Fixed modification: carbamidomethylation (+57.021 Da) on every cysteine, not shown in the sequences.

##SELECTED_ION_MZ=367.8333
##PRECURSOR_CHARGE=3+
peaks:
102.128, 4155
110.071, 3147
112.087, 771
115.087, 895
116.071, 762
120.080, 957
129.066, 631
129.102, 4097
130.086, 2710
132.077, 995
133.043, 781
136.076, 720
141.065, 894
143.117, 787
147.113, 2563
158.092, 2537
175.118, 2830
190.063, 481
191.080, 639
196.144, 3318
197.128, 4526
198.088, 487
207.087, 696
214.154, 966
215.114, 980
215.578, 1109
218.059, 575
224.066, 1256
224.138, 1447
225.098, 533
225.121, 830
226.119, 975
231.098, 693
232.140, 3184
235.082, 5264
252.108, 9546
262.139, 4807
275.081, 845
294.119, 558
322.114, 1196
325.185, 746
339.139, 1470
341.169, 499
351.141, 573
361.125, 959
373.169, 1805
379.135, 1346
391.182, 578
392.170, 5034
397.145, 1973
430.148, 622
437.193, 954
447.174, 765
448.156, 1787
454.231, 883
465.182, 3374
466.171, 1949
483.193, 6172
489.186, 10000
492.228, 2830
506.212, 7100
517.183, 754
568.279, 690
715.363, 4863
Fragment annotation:
175.118 → y1 +R
232.140 → y2 +G
392.170 → y3 +C
506.212 → y4 +N
252.108 → b2 +NH
339.139 → b3 +S
483.193 → b5 +SG
158.092 → y1-NH3
215.114 → y2-NH3
489.186 → y4-NH3
373.169 → y7-H2O++
235.082 → b2-NH3
322.114 → b3-NH3
465.182 → b5-H2O
466.171 → b5-NH3
190.063 → CG-CO internal
207.087 → HS-H2O internal
218.059 → CG internal
225.098 → HS internal
275.081 → NC internal
110.071 → immonium H
112.087 → immonium R-NH3
133.043 → immonium C(cam)
Match: NHSSGLNCGR [secure]
PTMs: only the fixed ones | Formula: C41H68N18O16S | Calculated monoisotopic mass: 1100.4781 Da | Error: -0.1 ppm | Intensity explained: 53% | Cleavages seen: 7 of 9 | Order taken from the database: N1-H2, S4-G5

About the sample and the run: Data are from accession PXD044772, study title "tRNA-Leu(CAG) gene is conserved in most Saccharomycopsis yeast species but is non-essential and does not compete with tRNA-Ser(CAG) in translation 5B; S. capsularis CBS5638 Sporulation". Origin (species): Saccharomycopsis capsularis. Experimental condition: strain: CBS5638; material: cells; treatment: sporulation; time: 24 days; medium: YM agar. The sample was digested using trypsin. Spectra from Q Exactive. Fragment m/z values are singly charged equivalents where a charge could be assigned, and as recorded otherwise.